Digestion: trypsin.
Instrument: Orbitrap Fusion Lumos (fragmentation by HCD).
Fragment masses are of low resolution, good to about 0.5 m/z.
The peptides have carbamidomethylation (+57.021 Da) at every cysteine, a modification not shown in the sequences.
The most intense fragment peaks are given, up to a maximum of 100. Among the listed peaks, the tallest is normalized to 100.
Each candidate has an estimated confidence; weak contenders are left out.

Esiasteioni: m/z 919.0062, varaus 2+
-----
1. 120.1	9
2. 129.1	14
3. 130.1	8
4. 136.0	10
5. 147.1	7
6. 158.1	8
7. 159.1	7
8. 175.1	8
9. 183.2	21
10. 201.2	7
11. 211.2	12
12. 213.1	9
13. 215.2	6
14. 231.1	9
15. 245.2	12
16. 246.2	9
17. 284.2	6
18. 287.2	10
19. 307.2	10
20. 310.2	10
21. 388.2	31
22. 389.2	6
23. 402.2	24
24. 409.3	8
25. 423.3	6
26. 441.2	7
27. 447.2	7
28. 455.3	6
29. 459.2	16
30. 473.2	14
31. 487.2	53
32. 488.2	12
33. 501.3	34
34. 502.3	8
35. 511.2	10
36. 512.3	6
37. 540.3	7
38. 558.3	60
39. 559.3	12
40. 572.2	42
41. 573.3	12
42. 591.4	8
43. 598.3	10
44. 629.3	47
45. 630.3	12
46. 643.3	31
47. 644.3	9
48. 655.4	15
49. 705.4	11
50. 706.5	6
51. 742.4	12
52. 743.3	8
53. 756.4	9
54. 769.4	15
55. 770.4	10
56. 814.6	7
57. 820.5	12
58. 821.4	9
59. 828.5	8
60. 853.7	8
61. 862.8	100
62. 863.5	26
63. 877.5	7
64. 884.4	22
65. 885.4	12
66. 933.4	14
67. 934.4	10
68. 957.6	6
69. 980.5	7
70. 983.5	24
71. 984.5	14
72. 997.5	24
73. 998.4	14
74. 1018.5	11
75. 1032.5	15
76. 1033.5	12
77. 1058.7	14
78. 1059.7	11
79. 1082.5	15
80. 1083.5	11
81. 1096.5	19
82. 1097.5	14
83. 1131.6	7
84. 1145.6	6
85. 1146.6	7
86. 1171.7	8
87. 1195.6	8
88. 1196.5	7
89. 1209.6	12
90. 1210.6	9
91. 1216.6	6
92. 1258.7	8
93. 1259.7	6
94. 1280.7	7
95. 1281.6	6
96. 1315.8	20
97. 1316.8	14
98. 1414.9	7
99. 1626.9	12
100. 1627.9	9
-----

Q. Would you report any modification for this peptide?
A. Negative.

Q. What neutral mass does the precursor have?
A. 1835.998 Da, the result of (m/z minus 1.00728) times 2.

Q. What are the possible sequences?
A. LPPDVGSLTELQVLEAR
Match probability: 0.99
Next best: none in contention

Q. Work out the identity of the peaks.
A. 175.1 = y1, 828.5 = y7, 957.6 = y8, 1058.7 = y9, 1171.7 = y10, 1258.7 = y11, 1315.8 = y12, 1414.9 = y13, 1626.9 = y15, 862.8 = y16^2, 211.2 = b2, 423.3 = b4, 158.1 = y1-17, 183.2 = a2, 1059.7 = y9 M+1, 1259.7 = y11 M+1, 1316.8 = y12 M+1, 1627.9 = y15 M+1

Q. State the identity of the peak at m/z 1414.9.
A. Identity of m/z 1414.9: y13 - the last 13 residues (VGSLTELQVLEAR), charge 1+.

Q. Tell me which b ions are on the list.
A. b2 and b4.

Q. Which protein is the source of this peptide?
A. PDZ domain-containing protein (A0A913YDQ7), residues 143 to 159.